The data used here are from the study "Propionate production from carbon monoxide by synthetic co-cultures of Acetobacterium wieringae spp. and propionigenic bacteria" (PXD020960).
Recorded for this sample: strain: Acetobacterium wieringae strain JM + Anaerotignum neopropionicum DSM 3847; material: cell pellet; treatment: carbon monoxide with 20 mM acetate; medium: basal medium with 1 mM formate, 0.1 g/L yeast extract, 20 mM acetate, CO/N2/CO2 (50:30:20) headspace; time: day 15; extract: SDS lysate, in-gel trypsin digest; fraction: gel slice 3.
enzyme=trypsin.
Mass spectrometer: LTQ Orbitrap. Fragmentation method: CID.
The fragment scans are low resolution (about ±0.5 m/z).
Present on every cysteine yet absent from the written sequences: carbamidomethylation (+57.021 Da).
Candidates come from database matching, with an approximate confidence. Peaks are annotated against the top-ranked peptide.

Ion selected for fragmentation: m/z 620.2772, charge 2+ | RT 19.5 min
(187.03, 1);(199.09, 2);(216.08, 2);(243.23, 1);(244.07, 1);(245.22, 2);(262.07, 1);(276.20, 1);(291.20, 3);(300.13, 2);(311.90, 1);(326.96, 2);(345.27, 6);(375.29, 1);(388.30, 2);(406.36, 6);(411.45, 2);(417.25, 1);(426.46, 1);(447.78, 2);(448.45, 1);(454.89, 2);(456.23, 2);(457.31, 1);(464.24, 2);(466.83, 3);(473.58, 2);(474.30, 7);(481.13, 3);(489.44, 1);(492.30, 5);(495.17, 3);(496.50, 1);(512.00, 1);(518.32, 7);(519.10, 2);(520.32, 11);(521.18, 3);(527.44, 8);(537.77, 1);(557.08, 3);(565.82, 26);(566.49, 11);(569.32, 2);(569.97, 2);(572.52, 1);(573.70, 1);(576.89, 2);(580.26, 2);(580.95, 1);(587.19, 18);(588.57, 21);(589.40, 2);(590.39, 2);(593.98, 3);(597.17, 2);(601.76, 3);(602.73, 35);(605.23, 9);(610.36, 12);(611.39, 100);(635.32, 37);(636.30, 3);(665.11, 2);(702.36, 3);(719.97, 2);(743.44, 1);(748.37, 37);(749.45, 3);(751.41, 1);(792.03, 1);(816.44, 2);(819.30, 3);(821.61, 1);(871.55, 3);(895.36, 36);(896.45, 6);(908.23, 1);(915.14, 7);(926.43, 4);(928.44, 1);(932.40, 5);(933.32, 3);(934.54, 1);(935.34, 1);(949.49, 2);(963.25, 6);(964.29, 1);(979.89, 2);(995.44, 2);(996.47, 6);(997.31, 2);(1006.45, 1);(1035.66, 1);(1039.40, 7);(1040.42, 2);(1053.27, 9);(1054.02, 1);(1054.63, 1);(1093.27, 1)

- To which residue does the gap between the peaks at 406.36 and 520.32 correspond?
  The gap is 113.96, which matches asparagine (N), residue mass 114.04.

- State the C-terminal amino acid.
  Lysine [K].

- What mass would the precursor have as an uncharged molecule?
  Applying (m/z − 1.00728) × 2 yields 1238.540 Da.

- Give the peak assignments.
  - 291.20: y3+
- 406.36: y4+
- 520.32: y5+
- 635.32: y6+
- 748.37: y7+
- 895.36: y8+
- 996.47: y9+
- 1053.27: y10+
- 527.44: y10++
- 345.27: b4+
- 492.30: b5+
- 605.23: b6+
- 949.49: b9+
- 474.30: b5-H2O+
- 587.19: b6-H2O+
- 702.36: b7-H2O+
- 932.40: b9-NH3+
- 611.39: p-H2O++
- 521.18: y5+ isotope
- 636.30: y6+ isotope
- 749.45: y7+ isotope
- 896.45: y8+ isotope
- 933.32: b9-NH3+ isotope
- 997.31: y9+ isotope

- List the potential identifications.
  GEGTFIDNDGSK
Confidence: secure
Lower-ranked matches: -

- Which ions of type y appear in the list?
  y3, y4, y5, y6, y7, y8, y9 and y10.

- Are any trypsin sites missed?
  It has none.

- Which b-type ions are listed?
  b4, b5, b6 and b9.